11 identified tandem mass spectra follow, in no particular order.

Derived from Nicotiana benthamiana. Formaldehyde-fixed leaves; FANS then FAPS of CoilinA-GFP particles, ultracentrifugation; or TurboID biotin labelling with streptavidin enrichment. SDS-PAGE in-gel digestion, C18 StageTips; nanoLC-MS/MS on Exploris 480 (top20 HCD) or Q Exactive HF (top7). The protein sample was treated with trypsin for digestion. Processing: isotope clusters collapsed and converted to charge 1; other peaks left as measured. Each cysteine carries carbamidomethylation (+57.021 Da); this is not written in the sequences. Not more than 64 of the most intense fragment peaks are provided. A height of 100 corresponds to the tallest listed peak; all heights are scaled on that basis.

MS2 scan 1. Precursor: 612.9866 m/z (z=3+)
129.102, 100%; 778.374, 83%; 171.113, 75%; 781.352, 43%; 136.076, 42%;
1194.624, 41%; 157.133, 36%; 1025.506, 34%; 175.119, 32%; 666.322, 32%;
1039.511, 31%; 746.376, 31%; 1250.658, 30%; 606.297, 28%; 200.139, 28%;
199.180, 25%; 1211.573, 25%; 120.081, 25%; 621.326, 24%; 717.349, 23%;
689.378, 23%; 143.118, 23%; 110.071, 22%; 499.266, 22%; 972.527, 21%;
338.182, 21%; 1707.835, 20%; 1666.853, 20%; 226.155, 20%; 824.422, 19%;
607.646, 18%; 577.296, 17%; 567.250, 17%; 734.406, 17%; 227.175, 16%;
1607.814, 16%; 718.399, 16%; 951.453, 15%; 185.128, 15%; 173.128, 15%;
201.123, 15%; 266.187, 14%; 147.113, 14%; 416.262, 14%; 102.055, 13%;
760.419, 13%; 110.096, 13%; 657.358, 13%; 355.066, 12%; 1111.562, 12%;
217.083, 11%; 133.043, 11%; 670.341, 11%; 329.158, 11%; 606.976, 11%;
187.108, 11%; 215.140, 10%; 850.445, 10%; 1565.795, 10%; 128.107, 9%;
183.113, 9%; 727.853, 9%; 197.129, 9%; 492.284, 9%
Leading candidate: VATSEVPKPVYVGGDYR, probability 99%
Chemical formula: C83H129N21O26
Ions assigned: {"102.055": "imm(E)", "136.076": "imm(Y)", "143.118": "a2", "171.113": "b2", "175.119": "y1", "338.182": "y2", "567.250": "y5", "666.322": "y6", "1025.506": "y9", "1250.658": "y11", "1565.795": "y14", "1666.853": "y15"}

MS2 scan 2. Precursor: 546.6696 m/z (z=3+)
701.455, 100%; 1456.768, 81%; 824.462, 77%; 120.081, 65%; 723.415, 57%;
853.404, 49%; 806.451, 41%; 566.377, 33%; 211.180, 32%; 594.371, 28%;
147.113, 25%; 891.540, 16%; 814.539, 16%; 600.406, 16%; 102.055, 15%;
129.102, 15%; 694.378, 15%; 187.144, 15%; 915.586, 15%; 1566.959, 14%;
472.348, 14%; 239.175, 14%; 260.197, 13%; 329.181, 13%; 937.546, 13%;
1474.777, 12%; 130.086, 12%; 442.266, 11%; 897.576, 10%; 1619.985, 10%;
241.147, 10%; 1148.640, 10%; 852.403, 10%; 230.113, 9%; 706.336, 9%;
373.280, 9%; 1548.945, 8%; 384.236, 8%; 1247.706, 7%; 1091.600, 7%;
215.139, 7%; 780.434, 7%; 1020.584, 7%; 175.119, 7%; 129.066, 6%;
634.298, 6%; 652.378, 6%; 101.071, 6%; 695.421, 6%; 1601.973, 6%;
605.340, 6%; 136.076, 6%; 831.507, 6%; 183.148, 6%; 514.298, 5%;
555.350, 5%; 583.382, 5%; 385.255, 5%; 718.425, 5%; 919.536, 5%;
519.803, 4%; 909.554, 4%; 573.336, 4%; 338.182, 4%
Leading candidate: AGVRPIETLTQVLIK, probability 99%
Chemical formula: C74H132N20O21
Ions assigned: {"101.071": "a2", "102.055": "imm(E)", "129.066": "b2", "129.102": "y1-H2O", "130.086": "y1-NH3", "147.113": "y1", "187.144": "y3²⁺", "215.139": "int TL", "230.113": "int TQ", "241.147": "b5²⁺", "260.197": "y2", "329.181": "int TQV", "373.280": "y3", "384.236": "b4", "442.266": "int LTQV", "472.348": "y4", "519.803": "b10²⁺", "566.377": "a6", "583.382": "y5-NH3", "594.371": "b6", "600.406": "y5", "695.421": "a7", "701.455": "y6", "723.415": "b7", "806.451": "b8-H2O", "814.539": "y7", "824.462": "b8", "897.576": "y8-H2O", "909.554": "a9", "915.586": "y8", "919.536": "b9-H2O", "937.546": "b9", "1020.584": "b10-H2O", "1148.640": "b11-H2O", "1247.706": "b12-H2O", "1548.945": "y14-H2O", "1566.959": "y14"}

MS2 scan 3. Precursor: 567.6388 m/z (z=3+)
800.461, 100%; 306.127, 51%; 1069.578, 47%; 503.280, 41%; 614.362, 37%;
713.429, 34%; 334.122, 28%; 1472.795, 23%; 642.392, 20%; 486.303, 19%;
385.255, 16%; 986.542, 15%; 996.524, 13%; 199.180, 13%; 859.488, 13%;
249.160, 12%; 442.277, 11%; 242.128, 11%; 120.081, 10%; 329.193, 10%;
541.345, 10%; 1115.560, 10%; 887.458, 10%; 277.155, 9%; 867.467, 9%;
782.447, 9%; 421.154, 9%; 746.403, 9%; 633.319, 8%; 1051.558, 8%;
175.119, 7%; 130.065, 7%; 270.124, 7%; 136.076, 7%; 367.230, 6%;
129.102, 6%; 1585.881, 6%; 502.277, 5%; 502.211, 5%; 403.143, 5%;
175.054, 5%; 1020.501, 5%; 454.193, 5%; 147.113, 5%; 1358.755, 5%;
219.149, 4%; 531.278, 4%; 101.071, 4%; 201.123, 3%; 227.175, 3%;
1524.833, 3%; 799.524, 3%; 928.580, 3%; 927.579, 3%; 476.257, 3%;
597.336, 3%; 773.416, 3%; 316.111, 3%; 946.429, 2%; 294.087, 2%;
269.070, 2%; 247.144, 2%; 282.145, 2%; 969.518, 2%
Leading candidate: EKLEAAGCSLTVLPGR, probability 90%
Chemical formula: C72H125N21O24S
Ions assigned: {"175.119": "y1", "242.128": "b4-NH3²⁺", "277.155": "b5-H2O²⁺", "329.193": "y3", "442.277": "y4", "541.345": "y5", "642.392": "y6", "946.429": "b9"}

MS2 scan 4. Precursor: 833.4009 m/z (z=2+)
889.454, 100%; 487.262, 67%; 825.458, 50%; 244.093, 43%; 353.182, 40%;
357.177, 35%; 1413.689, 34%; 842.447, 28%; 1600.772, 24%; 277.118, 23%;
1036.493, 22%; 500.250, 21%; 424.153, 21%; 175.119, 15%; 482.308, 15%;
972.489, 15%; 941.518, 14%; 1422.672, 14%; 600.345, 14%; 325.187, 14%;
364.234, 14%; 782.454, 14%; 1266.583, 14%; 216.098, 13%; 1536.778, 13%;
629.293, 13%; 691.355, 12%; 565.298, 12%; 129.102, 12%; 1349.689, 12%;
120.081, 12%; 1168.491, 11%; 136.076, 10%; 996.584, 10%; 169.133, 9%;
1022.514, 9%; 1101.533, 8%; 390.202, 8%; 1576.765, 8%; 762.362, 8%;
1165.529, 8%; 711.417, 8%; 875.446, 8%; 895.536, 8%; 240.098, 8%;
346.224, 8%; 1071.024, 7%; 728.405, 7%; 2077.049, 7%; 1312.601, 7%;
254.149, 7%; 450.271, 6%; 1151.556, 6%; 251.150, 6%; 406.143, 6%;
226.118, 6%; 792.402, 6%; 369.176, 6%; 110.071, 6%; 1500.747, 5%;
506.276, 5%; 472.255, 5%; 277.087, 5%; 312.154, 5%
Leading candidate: DKGVDEFLSEEEIR, probability 90%
Chemical formula: C71H112N18O28
Ions assigned: {"120.081": "imm(F)", "175.119": "y1", "226.118": "b2-H2O", "762.362": "y6", "875.446": "y7", "1022.514": "y8", "1151.556": "y9", "1266.583": "y10", "1422.672": "y12"}

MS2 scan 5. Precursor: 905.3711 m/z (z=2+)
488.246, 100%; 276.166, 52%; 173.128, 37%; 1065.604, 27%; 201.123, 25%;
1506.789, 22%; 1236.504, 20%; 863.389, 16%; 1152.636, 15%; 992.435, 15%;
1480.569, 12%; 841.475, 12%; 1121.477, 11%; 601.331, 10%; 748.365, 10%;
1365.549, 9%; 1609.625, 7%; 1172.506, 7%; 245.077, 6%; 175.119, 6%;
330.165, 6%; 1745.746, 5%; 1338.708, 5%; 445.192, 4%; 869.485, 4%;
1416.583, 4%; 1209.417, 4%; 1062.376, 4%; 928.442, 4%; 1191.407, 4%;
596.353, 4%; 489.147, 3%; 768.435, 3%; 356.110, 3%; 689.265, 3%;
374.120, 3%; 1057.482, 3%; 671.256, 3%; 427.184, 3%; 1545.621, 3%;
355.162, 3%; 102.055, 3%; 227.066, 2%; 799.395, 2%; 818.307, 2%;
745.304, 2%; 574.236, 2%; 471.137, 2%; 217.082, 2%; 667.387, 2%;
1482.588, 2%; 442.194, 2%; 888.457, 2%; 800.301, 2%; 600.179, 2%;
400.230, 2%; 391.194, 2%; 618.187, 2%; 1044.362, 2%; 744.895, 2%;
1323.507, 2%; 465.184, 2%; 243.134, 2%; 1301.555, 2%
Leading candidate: SLEDEDEEDM(+15.99)IPDTR, probability 99%
Chemical formula: C71H112N18O35S
Ions assigned: {"102.055": "imm(E)", "173.128": "a2", "175.119": "y1", "201.123": "b2", "217.082": "int DT", "227.066": "int ED-H2O", "243.134": "int LE", "245.077": "int ED", "276.166": "y2", "330.165": "b3", "356.110": "int EDE-H2O", "374.120": "int EDE", "391.194": "y3", "427.184": "b4-H2O", "445.192": "b4", "488.246": "y4", "489.147": "int EDED", "574.236": "b5", "601.331": "y5", "671.256": "b6-H2O", "689.265": "b6", "748.365": "y6", "799.395": "y7-CH4SO", "800.301": "b7-H2O", "818.307": "b7", "863.389": "y7", "928.442": "y8-CH4SO", "992.435": "y8", "1044.362": "b9-H2O", "1057.482": "y9-CH4SO", "1062.376": "b9", "1121.477": "y9", "1172.506": "y10-CH4SO", "1191.407": "b10-H2O", "1209.417": "b10", "1236.504": "y10", "1301.555": "y11-CH4SO", "1365.549": "y11", "1416.583": "y12-CH4SO", "1480.569": "y12", "1545.621": "y13-CH4SO", "1609.625": "y13"}

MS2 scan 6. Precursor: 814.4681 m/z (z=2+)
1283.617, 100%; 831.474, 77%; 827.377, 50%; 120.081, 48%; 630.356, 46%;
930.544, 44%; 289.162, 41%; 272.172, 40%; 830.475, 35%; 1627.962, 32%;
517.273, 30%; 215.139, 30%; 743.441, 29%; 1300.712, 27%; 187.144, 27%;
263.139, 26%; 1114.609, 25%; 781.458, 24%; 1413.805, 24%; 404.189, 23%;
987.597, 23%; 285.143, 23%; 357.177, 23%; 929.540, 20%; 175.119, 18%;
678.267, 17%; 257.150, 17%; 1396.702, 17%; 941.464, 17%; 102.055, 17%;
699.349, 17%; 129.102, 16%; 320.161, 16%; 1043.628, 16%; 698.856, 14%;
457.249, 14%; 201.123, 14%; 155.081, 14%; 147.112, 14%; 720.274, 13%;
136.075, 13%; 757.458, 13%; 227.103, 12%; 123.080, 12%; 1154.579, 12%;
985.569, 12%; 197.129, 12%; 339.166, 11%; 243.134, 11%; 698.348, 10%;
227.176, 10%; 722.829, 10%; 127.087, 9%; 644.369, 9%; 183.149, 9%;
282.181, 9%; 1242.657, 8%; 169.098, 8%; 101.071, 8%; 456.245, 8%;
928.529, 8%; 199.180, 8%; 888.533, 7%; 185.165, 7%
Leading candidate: TILSVEDILALIGDR, probability 90%
Chemical formula: C72H126N18O24
Ions assigned: {"102.055": "imm(E)", "175.119": "y1", "187.144": "a2", "197.129": "b2-H2O", "215.139": "b2", "644.369": "y6", "757.458": "y7", "985.569": "y9", "1114.609": "y10", "1300.712": "y12", "1413.805": "y13"}

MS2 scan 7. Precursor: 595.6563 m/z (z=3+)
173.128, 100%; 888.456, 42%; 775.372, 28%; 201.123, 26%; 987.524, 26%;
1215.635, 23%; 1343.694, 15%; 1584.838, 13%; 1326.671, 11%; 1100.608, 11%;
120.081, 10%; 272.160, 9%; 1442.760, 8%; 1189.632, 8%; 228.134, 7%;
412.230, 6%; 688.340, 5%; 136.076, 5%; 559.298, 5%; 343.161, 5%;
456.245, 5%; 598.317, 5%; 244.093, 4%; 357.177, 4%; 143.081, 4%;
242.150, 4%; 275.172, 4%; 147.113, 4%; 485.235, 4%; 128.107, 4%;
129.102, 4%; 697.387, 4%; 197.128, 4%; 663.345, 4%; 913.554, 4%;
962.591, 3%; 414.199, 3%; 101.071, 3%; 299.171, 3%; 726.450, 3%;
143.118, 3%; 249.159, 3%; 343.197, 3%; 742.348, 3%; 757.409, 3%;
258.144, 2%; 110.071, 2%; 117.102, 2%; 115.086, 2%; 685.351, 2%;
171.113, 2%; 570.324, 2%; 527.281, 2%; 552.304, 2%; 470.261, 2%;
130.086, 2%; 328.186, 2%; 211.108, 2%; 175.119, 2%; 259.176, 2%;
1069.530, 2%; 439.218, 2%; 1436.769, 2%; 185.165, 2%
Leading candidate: SIAAVQDLVISEFHQK, probability 99%
Chemical formula: C80H129N21O25
Ions assigned: {"101.071": "imm(Q)", "110.071": "imm(H)", "115.086": "int AA-CO", "120.081": "imm(F)", "129.102": "y1-H2O", "130.086": "y1-NH3", "143.081": "int AA", "143.118": "int AV-CO", "147.113": "y1", "171.113": "int AV", "173.128": "a2", "201.123": "b2", "228.134": "int VQ", "242.150": "int AAV", "244.093": "int QD", "258.144": "y2-NH3", "272.160": "b3", "275.172": "y2", "299.171": "int AVQ", "328.186": "int DLV", "343.161": "int VQD", "343.197": "b4", "357.177": "int QDL", "412.230": "y3", "414.199": "int AVQD", "456.245": "int VQDL", "559.298": "y4", "570.324": "b6", "663.345": "y11-H2O²⁺", "685.351": "b7", "688.340": "y5", "757.409": "y13²⁺", "775.372": "y6", "888.456": "y7", "987.524": "y8", "1100.608": "y9", "1215.635": "y10", "1326.671": "y11-NH3", "1343.694": "y11", "1442.760": "y12", "1584.838": "y14"}

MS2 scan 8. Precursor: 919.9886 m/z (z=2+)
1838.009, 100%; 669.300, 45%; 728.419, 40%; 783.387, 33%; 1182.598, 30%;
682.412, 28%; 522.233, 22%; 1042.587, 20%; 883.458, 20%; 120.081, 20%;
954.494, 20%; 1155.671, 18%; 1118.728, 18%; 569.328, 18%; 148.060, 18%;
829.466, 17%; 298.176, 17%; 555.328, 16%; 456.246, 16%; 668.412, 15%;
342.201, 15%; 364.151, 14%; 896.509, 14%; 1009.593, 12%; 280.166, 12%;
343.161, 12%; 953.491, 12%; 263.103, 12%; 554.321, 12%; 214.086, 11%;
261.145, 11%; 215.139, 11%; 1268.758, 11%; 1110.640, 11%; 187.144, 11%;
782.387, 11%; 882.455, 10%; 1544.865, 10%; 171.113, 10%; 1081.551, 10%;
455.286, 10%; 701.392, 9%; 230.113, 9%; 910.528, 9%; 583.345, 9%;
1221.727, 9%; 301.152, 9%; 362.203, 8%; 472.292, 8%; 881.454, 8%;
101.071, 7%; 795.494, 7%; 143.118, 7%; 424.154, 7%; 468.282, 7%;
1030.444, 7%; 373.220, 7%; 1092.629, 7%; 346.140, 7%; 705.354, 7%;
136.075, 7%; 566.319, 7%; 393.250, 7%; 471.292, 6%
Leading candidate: FM(+15.99)EFLIDLLSQLPTR, probability 90%
Chemical formula: C85H135N19O24S
Ions assigned: {"101.071": "imm(Q)", "120.081": "imm(F)", "373.220": "y3", "424.154": "b3", "569.328": "y10-H2O²⁺", "701.392": "y6", "910.528": "y8-NH3", "1042.587": "y9", "1155.671": "y10", "1268.758": "y11", "1544.865": "y13"}

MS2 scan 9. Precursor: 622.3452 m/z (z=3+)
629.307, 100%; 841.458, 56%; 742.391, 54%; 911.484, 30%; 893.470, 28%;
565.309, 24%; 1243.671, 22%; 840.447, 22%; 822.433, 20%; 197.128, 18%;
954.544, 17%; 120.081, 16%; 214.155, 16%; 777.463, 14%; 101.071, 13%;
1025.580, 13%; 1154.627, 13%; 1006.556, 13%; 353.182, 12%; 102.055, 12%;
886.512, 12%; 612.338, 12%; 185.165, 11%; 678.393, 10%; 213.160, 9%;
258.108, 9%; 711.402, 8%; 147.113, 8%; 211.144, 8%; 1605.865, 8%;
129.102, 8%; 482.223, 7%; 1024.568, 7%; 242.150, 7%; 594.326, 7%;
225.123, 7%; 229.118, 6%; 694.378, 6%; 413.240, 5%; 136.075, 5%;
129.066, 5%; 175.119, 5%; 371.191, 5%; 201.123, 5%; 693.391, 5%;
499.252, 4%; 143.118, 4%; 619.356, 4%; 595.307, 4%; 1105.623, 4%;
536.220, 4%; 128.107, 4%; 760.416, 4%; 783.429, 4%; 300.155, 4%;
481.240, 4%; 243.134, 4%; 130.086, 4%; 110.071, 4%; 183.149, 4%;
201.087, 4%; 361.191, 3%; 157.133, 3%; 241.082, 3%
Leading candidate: QIQELVEAIVLPM(+15.99)THK, probability 99%
Chemical formula: C83H141N21O25S
Ions assigned: {"101.071": "a1", "102.055": "imm(E)", "110.071": "imm(H)", "129.102": "y1-H2O", "130.086": "y1-NH3", "147.113": "y1", "183.149": "int LP-CO", "185.165": "int LV-CO", "201.087": "int EA", "201.123": "int VE-CO", "211.144": "int LP", "213.160": "int LV", "214.155": "a2", "225.123": "b2-NH3", "229.118": "int VE", "242.150": "b2", "243.134": "int EL", "258.108": "int QE", "300.155": "int VEA", "353.182": "b3-NH3", "371.191": "int IQE", "413.240": "int LVEA", "481.240": "b4-H2O", "482.223": "b4-NH3", "499.252": "b4", "565.309": "y5-CH4SO", "594.326": "b5-H2O", "595.307": "b5-NH3", "612.338": "b5", "629.307": "y5", "678.393": "y6-CH4SO", "693.391": "b6-H2O", "694.378": "b6-NH3", "711.402": "b6", "742.391": "y6", "777.463": "y7-CH4SO", "822.433": "b7-H2O", "840.447": "b7", "841.458": "y7", "893.470": "b8-H2O", "911.484": "b8", "954.544": "y8", "1006.556": "b9-H2O", "1024.568": "b9", "1025.580": "y9", "1105.623": "b10-H2O", "1154.627": "y10", "1605.865": "y14-H2O"}

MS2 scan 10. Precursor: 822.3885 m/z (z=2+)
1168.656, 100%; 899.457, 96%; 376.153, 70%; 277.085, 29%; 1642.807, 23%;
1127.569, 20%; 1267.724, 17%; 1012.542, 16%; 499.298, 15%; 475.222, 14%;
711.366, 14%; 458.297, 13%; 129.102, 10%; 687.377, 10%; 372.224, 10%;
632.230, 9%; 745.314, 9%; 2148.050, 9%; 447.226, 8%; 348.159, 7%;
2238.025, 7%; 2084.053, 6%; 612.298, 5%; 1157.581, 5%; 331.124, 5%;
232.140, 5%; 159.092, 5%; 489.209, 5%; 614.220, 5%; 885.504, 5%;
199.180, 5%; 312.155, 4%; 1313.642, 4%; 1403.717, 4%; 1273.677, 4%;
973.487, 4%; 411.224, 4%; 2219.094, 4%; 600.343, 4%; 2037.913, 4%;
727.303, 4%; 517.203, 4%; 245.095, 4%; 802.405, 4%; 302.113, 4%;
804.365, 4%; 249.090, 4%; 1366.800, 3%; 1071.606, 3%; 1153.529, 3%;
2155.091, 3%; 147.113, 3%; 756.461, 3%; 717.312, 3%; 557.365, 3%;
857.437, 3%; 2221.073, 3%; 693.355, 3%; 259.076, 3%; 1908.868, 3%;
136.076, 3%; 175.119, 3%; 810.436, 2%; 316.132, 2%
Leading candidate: AGSDWDLPDSTPGIGR, probability 99%
Chemical formula: C70H106N20O26
Ions assigned: {"159.092": "imm(W)", "175.119": "y1", "232.140": "y2", "331.124": "b4", "489.209": "a5", "499.298": "y5", "517.203": "b5", "600.343": "y6", "614.220": "b6-H2O", "632.230": "b6", "687.377": "y7", "727.303": "b7-H2O", "745.314": "b7", "802.405": "y8", "899.457": "y9", "1012.542": "y10", "1127.569": "y11", "1313.642": "y12"}

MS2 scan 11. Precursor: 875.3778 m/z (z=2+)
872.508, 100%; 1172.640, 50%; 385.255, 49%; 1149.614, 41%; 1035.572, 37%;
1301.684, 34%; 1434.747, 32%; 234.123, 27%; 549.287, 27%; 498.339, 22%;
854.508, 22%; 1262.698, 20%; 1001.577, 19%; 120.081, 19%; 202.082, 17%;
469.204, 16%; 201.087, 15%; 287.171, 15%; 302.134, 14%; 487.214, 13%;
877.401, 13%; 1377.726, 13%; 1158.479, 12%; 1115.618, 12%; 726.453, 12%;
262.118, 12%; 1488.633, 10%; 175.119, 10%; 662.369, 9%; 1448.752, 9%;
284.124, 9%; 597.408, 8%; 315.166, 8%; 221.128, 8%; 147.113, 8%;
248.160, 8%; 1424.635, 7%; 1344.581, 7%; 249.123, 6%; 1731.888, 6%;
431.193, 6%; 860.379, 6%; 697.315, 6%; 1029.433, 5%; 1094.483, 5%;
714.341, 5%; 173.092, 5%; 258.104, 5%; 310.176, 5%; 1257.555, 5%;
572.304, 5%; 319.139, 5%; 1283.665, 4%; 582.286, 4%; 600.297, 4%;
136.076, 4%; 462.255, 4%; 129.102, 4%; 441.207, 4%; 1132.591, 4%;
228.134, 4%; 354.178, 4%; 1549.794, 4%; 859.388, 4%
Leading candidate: NFGSSVEM(+15.99)FDYFYK, probability 90%
Chemical formula: C82H108N16O25S
Ions assigned: {"120.081": "imm(F)", "129.102": "y1-H2O", "136.076": "imm(Y)", "147.113": "y1", "234.123": "a2", "262.118": "b2", "310.176": "y2", "319.139": "b3", "1029.433": "y7", "1094.483": "y8-CH4SO", "1158.479": "y8", "1257.555": "y9", "1344.581": "y10", "1424.635": "y12-CH4SO", "1488.633": "y12"}